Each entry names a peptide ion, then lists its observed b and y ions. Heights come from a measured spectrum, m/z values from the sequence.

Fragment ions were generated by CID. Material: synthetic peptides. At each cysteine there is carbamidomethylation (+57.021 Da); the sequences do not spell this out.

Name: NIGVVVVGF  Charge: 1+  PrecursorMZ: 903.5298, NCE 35
[285.156]=2 "b3";
[322.176]=2 "y3";
[384.224]=9 "b4";
[421.245]=7 "y4";
[483.293]=23 "b5";
[520.313]=10 "y5";
[582.361]=62 "b6";
[619.381]=5 "y6";
[676.403]=7 "y7";
[681.429]=100 "b7";
[738.451]=50 "b8";
[789.487]=2 "y8"

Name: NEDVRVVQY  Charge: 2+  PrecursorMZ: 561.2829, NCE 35
[182.081]=6 "y1";
[244.093]=10 "b2";
[310.140]=22 "y2";
[359.120]=5 "b3";
[406.717]=6 "b7²⁺";
[409.208]=6 "y3";
[458.188]=7 "b4";
[470.746]=100 "b8²⁺";
[508.277]=3 "y4";
[614.289]=6 "b5";
[664.378]=13 "y5";
[713.358]=11 "b6";
[763.446]=6 "y6";
[812.426]=58 "b7";
[878.473]=23 "y7";
[940.485]=21 "b8"

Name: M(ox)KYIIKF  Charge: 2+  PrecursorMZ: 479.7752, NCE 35
[166.086]=20 "y1";
[276.138]=12 "b2";
[276.646]=8 "b4²⁺";
[294.181]=26 "y2";
[333.188]=1 "b5²⁺";
[397.236]=27 "b6²⁺";
[406.257]=23 "y6²⁺";
[407.265]=25 "y3";
[439.201]=17 "b3";
[520.349]=13 "y4";
[552.285]=18 "b4";
[665.369]=100 "b5";
[683.413]=25 "y5";
[793.464]=21 "b6";
[811.508]=4 "y6"

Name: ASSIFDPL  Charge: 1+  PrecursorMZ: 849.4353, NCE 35
[344.182]=5 "y3";
[359.193]=6 "b4";
[491.250]=7 "y4";
[506.261]=8 "b5";
[604.334]=3 "y5";
[621.288]=100 "b6";
[691.366]=7 "y6";
[718.341]=4 "b7"

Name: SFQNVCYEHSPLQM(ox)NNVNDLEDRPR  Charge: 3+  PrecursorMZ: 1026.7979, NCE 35
[363.166]=1 "b3";
[393.217]=14 "y6²⁺";
[428.273]=23 "y3";
[450.730]=2 "y7²⁺";
[477.209]=6 "b4";
[507.752]=2 "y8²⁺";
[543.300]=6 "y4";
[557.286]=3 "y9²⁺";
[576.278]=11 "b5";
[614.307]=2 "y10²⁺";
[671.329]=6 "y11²⁺";
[672.342]=2 "y5";
[731.825]=2 "b12²⁺";
[736.308]=4 "b6";
[744.847]=4 "y12²⁺";
[785.426]=18 "y6";
[795.854]=2 "b13²⁺";
[808.876]=5 "y13²⁺";
[865.418]=5 "y14²⁺";
[869.372]=5 "b14²⁺";
[899.372]=3 "b7";
[900.453]=7 "y7";
[913.944]=39 "y15²⁺";
[926.393]=4 "b15²⁺";
[957.460]=45 "y16²⁺";
[983.415]=3 "b16²⁺";
[1014.496]=4 "y8";
[1032.949]=1 "b17²⁺";
[1089.970]=3 "b18²⁺";
[1090.511]=17 "y18²⁺";
[1113.565]=2 "y9";
[1147.484]=8 "b19²⁺";
[1165.473]=18 "b9";
[1172.043]=26 "y19²⁺";
[1204.026]=4 "b20²⁺";
[1252.505]=100 "b10";
[1268.547]=3 "b21²⁺";
[1301.592]=17 "y21²⁺";
[1326.060]=20 "b22²⁺";
[1341.651]=2 "y11";
[1349.558]=7 "b11";
[1358.614]=24 "y22²⁺";
[1404.111]=2 "b23²⁺";
[1422.643]=5 "y23²⁺";
[1452.637]=2 "b24²⁺";
[1462.642]=6 "b12";
[1496.177]=1 "y24²⁺";
[1590.701]=6 "b13";
[1737.736]=2 "b14";
[1851.779]=2 "b15"

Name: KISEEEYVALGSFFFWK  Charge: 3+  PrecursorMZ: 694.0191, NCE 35
[242.186]=2 "b2";
[314.168]=1 "y4²⁺";
[329.218]=1 "b3";
[333.192]=4 "y2";
[358.677]=1 "b6²⁺";
[387.702]=1 "y5²⁺";
[440.208]=2 "b7²⁺";
[458.261]=2 "b4";
[459.729]=2 "y7²⁺";
[480.261]=8 "y3";
[489.743]=5 "b8²⁺";
[516.271]=10 "y8²⁺";
[525.261]=18 "b9²⁺";
[551.790]=5 "y9²⁺";
[581.803]=30 "b10²⁺";
[587.304]=5 "b5";
[601.324]=4 "y10²⁺";
[610.314]=14 "b11²⁺";
[627.329]=15 "y4";
[653.830]=12 "b12²⁺";
[682.856]=11 "y11²⁺";
[716.346]=6 "b6";
[727.364]=4 "b13²⁺";
[747.377]=2 "y12²⁺";
[774.397]=6 "y5";
[800.898]=8 "b14²⁺";
[811.898]=3 "y13²⁺";
[861.429]=13 "y6";
[874.432]=10 "b15²⁺";
[876.419]=5 "y14²⁺";
[879.409]=6 "b7";
[918.451]=44 "y7";
[919.935]=32 "y15²⁺";
[967.472]=17 "b16²⁺";
[976.477]=5 "y16²⁺";
[978.478]=100 "b8";
[1031.535]=8 "y8";
[1049.515]=12 "b9";
[1102.572]=2 "y9";
[1162.599]=2 "b10"

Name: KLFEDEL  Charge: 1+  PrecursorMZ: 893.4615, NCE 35
[261.145]=2 "y2";
[376.171]=3 "y3";
[389.255]=7 "b3";
[505.214]=8 "y4";
[518.297]=15 "b4";
[633.324]=100 "b5";
[652.282]=15 "y5";
[762.367]=57 "b6";
[765.367]=7 "y6"

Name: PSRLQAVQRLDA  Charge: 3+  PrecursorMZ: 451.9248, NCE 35
[171.100]=3 "b3²⁺";
[185.092]=11 "b2";
[205.082]=4 "y2";
[227.642]=3 "b4²⁺";
[237.637]=1 "y4²⁺";
[291.672]=20 "b5²⁺";
[301.666]=3 "y5²⁺";
[327.190]=59 "b6²⁺";
[341.193]=7 "b3";
[351.201]=22 "y6²⁺";
[376.724]=34 "b7²⁺";
[386.719]=66 "y7²⁺";
[440.754]=36 "b8²⁺";
[474.267]=12 "y4";
[507.291]=2 "y9²⁺";
[518.804]=11 "b9²⁺";
[575.346]=19 "b10²⁺";
[582.336]=12 "b5";
[585.341]=36 "y10²⁺";
[602.326]=100 "y5";
[628.857]=77 "y11²⁺";
[632.860]=40 "b11²⁺";
[653.373]=38 "b6";
[701.394]=30 "y6";
[752.441]=8 "b7";
[772.431]=27 "y7"

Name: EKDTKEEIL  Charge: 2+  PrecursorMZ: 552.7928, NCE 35
[245.186]=25 "y2";
[373.172]=25 "b3";
[487.245]=100 "b8²⁺";
[488.271]=62 "y8²⁺";
[732.414]=38 "y6";
[847.441]=75 "y7";
[860.400]=25 "b7";
[973.484]=12 "b8"